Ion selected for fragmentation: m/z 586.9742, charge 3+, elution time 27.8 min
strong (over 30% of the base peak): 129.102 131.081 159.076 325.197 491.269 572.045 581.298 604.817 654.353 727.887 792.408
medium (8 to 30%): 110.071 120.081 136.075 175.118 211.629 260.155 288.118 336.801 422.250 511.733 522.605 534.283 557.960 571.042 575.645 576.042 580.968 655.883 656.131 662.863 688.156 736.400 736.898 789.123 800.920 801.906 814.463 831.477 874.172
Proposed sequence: SAEFVCKRGYRLSSR 90%
Modified residues: none; Elemental formula: C75H123N25O22S; Monoisotopic mass: 1757.8995 Da; Precursor mass error: +0.7 ppm; Intensity explained: 55%; Cleavages seen: 5 of 14; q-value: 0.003; Precursor neutral mass: 1757.901 Da; Stretches of unproven order: V5-S14
Fragment ions: {"581.298": "parent-NH3^3", "727.887": "y12-NH3^2", "131.081": "a2", "491.269": "y12^3", "792.408": "y13-NH3^2", "654.353": "y11-NH3^2", "159.076": "b2", "604.817": "y10-NH3^2", "288.118": "b3", "580.968": "parent-H2O^3", "175.118": "y1", "534.283": "y13^3", "557.960": "y14^3", "800.920": "y13^2", "736.898": "y12^2 M+1", "736.400": "y12^2", "662.863": "y11^2", "120.081": "F immonium", "136.075": "Y immonium"}

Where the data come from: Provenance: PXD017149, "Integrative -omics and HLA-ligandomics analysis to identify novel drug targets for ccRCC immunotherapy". Sample from Homo sapiens. The experiment did not involve protease digestion of the sample. Acquired on LTQ Orbitrap with HCD.